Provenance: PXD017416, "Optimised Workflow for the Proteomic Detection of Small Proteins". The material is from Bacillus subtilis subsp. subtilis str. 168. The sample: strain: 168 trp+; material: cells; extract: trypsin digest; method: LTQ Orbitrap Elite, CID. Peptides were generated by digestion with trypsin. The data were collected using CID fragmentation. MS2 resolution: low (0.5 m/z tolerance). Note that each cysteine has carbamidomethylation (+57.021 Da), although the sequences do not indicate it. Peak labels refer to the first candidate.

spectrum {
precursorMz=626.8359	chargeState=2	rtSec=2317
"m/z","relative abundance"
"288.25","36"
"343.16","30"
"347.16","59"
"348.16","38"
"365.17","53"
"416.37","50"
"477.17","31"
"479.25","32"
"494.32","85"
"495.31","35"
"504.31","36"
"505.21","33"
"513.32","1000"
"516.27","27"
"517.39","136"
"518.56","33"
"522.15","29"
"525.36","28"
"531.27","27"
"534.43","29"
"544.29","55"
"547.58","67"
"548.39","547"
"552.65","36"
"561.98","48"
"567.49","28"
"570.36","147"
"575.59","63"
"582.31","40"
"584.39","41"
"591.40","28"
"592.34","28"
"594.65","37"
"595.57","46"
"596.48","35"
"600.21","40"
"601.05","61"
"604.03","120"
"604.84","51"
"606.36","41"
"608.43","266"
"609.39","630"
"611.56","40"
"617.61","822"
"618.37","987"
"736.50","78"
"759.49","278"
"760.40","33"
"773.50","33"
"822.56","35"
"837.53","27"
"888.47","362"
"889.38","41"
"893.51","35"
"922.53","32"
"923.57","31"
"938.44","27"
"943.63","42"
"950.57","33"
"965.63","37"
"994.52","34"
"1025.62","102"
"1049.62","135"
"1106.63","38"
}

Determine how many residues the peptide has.
Peptide length = 10 residues.

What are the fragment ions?
y2 288.25; y3 416.37; b4 494.32; b4 M+1 495.31; y8++ 513.32; y4 517.39; y4 M+1 518.56; y9++ 570.36; b5-NH3 606.36; prec-H2O++ 617.61; b6 736.50; y6 759.49; y6 M+1 760.40; b7 837.53; y7 888.47; y7 M+1 889.38; b8 965.63; y8 1025.62

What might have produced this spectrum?
LNHEELTQLR (confidence 0.99)

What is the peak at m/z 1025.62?
The signal at m/z 1025.62 corresponds to y8, namely the last 8 residues (HEELTQLR), charge 1+.